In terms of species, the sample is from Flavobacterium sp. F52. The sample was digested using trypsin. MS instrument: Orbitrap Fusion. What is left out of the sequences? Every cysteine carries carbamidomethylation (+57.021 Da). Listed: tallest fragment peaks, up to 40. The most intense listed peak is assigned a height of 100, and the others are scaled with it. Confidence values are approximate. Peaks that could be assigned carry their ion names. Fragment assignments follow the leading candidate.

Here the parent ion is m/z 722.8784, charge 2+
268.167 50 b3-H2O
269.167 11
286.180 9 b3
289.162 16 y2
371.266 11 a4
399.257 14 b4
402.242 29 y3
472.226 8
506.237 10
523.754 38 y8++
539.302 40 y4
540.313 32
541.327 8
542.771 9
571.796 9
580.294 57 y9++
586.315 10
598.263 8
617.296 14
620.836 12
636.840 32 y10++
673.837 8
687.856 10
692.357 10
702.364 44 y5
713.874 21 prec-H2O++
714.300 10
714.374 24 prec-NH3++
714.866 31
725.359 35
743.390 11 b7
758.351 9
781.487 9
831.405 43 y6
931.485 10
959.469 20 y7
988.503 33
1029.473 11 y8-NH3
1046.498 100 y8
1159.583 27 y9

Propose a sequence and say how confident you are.
ATLISQEYHLNR
Match confidence: high
Alternatives: nothing close